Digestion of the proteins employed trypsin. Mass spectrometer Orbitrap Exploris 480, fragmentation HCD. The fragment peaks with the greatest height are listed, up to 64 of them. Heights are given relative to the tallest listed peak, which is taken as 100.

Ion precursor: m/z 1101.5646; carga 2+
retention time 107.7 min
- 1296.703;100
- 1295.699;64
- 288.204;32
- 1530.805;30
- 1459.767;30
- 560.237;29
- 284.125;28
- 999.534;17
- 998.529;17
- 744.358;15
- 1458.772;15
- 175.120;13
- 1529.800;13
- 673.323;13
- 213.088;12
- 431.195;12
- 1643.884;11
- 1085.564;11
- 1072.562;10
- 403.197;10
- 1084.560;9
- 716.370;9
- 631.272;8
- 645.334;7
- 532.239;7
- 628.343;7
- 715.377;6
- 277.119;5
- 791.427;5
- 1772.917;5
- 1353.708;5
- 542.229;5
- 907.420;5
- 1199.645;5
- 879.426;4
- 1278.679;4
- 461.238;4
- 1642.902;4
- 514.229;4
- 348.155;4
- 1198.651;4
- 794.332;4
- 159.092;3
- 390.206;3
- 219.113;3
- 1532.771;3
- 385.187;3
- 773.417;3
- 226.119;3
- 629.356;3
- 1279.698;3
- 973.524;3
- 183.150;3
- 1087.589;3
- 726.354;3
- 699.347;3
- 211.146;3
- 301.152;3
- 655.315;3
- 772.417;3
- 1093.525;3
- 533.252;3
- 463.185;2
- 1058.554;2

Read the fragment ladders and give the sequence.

The precursor, m/z 1101.5646 with charge state 2+, has neutral mass 2201.115 Da.

Series: y; read from: C-terminus; start: water plus a proton (19.018):
y1 175.120: +156.102 = R
y2 288.204: +113.084 = L/I
y(n) 628.343: +340.139 = an unresolved gap
y(n) 715.377: +87.034 = S
y(n) 998.529: +283.152 = a gap that could be P + W
y(n) 1085.564: +87.035 = S
y(n) 1198.651: +113.087 = L/I
y(n) 1295.699: +97.048 = P
y(n) 1458.772: +163.073 = Y
y(n) 1529.800: +71.028 = A
Step from the final y ion to the whole peptide (MH+): 672.32 = an unresolved gap

b fragments, read from the N-terminus, starting with one proton (1.007):
b2 213.088: +212.081 = a gap that could be D + P
b3 284.125: +71.037 = A
b4 431.195: +147.070 = F
b5 560.237: +129.042 = E
b6 673.323: +113.086 = L/I
b7 744.358: +71.035 = A
b8 907.420: +163.062 = Y

Combined: {212.081}AFELAYPLS{283.152}S{340.139}LR. These steps give only the mass of each gap. L is written for L/I.

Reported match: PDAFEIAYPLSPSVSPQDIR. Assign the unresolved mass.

- PD: calculated 212.080, observed 212.081
- PSV: calculated 283.153, observed 283.152
- PQD: calculated 340.138, observed 340.139
Calculated mass 2201.100 Da; observed 2201.115 Da.

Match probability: 99%
Labelled peaks: 1296.703 -> y12 iso1; 1295.699 -> y12; 288.204 -> y2; 560.237 -> b5; 284.125 -> b3; 999.534 -> y9 iso1; 998.529 -> y9; 744.358 -> b7; 1458.772 -> y13; 175.120 -> y1; 1529.800 -> y14; 673.323 -> b6; 213.088 -> b2; 431.195 -> b4; 1085.564 -> y10; 403.197 -> a4; 532.239 -> a5; 628.343 -> y5; 715.377 -> y6; 277.119 -> int(FE); 542.229 -> b5-H2O; 907.420 -> b8; 1199.645 -> y11 iso1; 879.426 -> a8; 1278.679 -> y12-NH3; 461.238 -> int(AFEI); 348.155 -> int(AFE); 1198.651 -> y11; 390.206 -> int(FEI); 219.113 -> int(AF); 226.119 -> int(PQ); 183.150 -> int(PL-CO); 726.354 -> b7-H2O; 211.146 -> int(PL); 655.315 -> b6-H2O; 463.185 -> int(DAFE)